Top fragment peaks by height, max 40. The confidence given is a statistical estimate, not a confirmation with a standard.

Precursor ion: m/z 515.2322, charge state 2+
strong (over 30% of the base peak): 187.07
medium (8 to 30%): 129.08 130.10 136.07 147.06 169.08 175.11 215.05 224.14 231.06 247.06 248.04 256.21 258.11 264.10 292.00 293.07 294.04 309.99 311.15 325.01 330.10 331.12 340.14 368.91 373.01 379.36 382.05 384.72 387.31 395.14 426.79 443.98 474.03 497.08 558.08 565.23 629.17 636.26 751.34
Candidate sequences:
* DVDAAYM[Oxidation]TK: 0.99
PTMs: oxidation on M7 | Molecular formula: C43H68N10O17S | Bond coverage: 7 of 8 | Source protein: Keratin, type II cytoskeletal 6B (Krt6b, Q9Z331)
Peak annotations:
a2 187.07
y2 248.04
y1 147.06
y3 395.14
Y immonium 136.07
y1-H2O 129.08
b3 330.10
b2 215.05
y4 558.08
y2-NH3 231.06
y5 629.17

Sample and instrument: Sample from Mus musculus. Instrument used: Orbitrap Fusion Lumos. The fragment scans are low resolution (about ±0.5 m/z).